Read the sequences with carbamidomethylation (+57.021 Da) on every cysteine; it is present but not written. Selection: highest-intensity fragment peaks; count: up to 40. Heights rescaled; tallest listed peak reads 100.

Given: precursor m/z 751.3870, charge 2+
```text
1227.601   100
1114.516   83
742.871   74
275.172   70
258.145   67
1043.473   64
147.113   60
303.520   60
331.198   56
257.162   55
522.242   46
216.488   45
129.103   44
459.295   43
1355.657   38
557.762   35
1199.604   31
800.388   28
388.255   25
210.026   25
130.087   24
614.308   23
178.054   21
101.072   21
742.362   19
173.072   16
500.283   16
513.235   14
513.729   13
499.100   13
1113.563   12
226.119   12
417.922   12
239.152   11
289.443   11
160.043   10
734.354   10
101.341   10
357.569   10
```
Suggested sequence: RETLNGEQDAIQK
Certainty: almost certain, 99%
Chemical formula: C61H104N20O24 | Calculated mass: 1500.7532 Da | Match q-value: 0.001 | Order not shown by the fragments: R1-L4, N5-E7, Q8-D9
Peak labels:
| m/z | ion |
|---|---|
| 101.072 | imm Q |
| 129.103 | y_1-H2O |
| 130.087 | y_1-NH3 |
| 147.113 | y_1 |
| 257.162 | y_2-H2O |
| 258.145 | y_2-NH3 |
| 275.172 | y_2 |
| 388.255 | y_3 |
| 459.295 | y_4 |
| 500.283 | b_4 |
| 513.235 | b_9-H2O++ |
| 513.729 | b_9-NH3++ |
| 522.242 | b_9++ |
| 557.762 | b_10++ |
| 614.308 | b_11++ |
| 742.871 | precursor-NH3++ |
| 800.388 | b_7 |
| 1043.473 | b_9 |
| 1114.516 | b_10 |
| 1199.604 | y_11-NH3 |
| 1227.601 | b_11 |
| 1355.657 | b_12 |

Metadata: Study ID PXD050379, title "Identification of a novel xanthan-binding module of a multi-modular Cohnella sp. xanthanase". The sample was obtained from Cohnella sp. Conditions of this sample: strain: 56 VKM B-36720; genome: JAZDQE000000000; material: culture supernatant (secretome); extract: in-gel tryptic digest. The digesting enzyme was trypsin. MS instrument: Q Exactive HF | fragmentation: HCD.